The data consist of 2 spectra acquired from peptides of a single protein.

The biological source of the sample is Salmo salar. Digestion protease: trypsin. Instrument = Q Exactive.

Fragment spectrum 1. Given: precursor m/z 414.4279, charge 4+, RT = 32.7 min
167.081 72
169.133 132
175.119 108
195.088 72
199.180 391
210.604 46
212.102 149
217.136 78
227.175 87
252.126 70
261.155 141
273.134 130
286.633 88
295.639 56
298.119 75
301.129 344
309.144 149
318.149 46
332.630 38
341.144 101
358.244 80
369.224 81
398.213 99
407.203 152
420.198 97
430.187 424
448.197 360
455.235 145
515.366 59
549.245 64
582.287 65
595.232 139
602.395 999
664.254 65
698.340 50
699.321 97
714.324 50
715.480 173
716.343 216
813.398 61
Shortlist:
  HYFM[+15.9949]SC[+57.0215]PNFGHGGK (prob. 0.99)
Annotated peaks:
* 195.088 = internal GH
* 212.102 = internal PN
* 261.155 = y_3
* 273.134 = a_2
* 298.119 = b_4^2
* 301.129 = b_2
* 332.630 = b_5-18^2
* 398.213 = y_4
* 407.203 = y_8^2
* 420.198 = a_3
* 430.187 = b_3-18
* 448.197 = b_3
* 455.235 = y_5
* 595.232 = b_4
* 664.254 = b_5-18
* 699.321 = y_7-17
* 716.343 = y_7
* 813.398 = y_8

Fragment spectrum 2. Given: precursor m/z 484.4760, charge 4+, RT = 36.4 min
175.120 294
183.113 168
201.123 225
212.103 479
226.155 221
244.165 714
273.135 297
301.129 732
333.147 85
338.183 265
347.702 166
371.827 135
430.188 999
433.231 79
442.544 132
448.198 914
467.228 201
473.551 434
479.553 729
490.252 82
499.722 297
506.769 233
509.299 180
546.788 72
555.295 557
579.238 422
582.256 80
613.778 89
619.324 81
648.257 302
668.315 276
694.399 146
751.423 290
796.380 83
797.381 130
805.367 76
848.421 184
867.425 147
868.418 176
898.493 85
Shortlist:
  HYFMSC[+57.0215]PNFGHGGKAPK (prob. 0.99)
Annotated peaks:
* 212.103 = internal PN
* 226.155 = y_2-18
* 244.165 = y_2
* 273.135 = a_2
* 301.129 = b_2
* 338.183 = y_10^3
* 347.702 = y_7^2
* 430.188 = b_3-18
* 448.198 = b_3
* 506.769 = y_10^2
* 546.788 = y_11-17^2
* 555.295 = y_11^2
* 579.238 = b_4
* 648.257 = b_5-18
* 694.399 = y_7
* 751.423 = y_8
* 898.493 = y_9

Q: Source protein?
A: Hemopexin (hpxb, A0A1S3MVQ2).

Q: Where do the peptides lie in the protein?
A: HYFMSCPNFGHGGK (235-248), HYFMSCPNFGHGGKAPK (235-251).

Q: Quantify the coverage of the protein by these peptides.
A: The peptides cover 17 of the 440 residues, i.e. 4%.